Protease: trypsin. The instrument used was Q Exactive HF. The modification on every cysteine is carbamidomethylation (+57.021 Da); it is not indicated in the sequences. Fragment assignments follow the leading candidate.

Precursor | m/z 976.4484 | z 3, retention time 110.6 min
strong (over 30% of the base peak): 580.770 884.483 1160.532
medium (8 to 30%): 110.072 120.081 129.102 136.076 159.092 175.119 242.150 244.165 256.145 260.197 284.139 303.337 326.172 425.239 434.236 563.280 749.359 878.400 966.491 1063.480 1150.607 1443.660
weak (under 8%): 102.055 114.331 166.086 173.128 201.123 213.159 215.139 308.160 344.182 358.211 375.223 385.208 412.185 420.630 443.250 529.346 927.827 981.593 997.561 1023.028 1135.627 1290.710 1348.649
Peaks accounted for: y(1) at 175.119, y(4) at 434.236, y(5) at 563.280, y(6) at 749.359, y(7) at 878.400, y(9) at 1063.480, y(10) at 1160.532, y(10)++ at 580.770, y(12) at 1443.660, b(3) at 344.182, b(4) at 443.250, b(3)-H2O at 326.172, b(4)-H2O at 425.239, a(1) at 102.055, a(2) at 215.139, internal TV-CO at 173.128, internal TV at 201.123, internal VI at 213.159, internal PW-CO at 256.145, internal PW at 284.139, internal PGQE at 412.185, immonium Y at 136.076, immonium W at 159.092
Suggested sequence: ELTVIGSWM[+15.9949]NYSSPWPGQEWETASR
Confidence in the match: 0.90
Other candidates: none close
Mods: oxidation on M9; Molecular formula: C131H187N33O42S; Calculated monoisotopic mass: 2926.3232 Da; Precursor mass error: +0.1 ppm; Intensity explained: 59%; Backbone bonds with an ion: 10 of 24; Precursor neutral mass: 2926.323 Da; Order taken from the database: E1-T3, I5-S13, P14-W15, G17-Q18, T22-S24
Likely interfering peptide: FPLVGDPTHQLTNAFGVHIPEEGLALR [z=3] - b(3) at 358.211, y(5) at 529.346, y(8) at 884.483, y(12) at 1290.710